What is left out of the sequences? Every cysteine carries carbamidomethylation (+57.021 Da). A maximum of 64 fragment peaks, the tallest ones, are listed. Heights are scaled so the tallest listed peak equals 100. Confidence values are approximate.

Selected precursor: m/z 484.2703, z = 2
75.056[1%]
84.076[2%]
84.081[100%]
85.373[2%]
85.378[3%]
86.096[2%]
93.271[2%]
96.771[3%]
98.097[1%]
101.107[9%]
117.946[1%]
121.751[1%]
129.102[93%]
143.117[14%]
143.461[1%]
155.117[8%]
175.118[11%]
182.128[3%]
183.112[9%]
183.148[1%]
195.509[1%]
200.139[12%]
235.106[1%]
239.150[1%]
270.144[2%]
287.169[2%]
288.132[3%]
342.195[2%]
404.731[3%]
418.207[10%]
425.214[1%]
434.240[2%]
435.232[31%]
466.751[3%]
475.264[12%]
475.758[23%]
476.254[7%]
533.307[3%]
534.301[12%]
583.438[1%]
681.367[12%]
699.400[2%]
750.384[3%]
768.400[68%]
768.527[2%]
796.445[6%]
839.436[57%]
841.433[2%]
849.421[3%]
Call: KASFVPYR
How sure: 99%
Mods: none; Chemical formula: C46H70N12O11; Matched intensity: 69%; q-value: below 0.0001; Residues whose order the peaks leave open: P6-Y7
Annotated peaks: 84.08: K-NH3 immonium | 101.11: a1+ | 175.12: y1+ | 182.13: b2-H2O+ | 183.11: b2-NH3+ | 200.14: b2+ | 235.11: int(SF) | 270.14: b3-NH3+ | 287.17: b3+ | 418.21: y3-NH3+ | 434.24: b4+ | 435.23: y3+ | 475.26: parent-H2O++ | 475.76: parent-NH3++ | 533.31: b5+ | 534.30: y4+ | 681.37: y5+ | 750.38: y6-H2O+ | 768.40: y6+ | 839.44: y7+

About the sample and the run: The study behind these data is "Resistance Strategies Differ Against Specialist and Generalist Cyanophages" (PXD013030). Conditions of this sample: organism: Synechococcus; treatment: cyanophage infection. enzyme=trypsin. MS/MS on Q Exactive, fragmentation by HCD.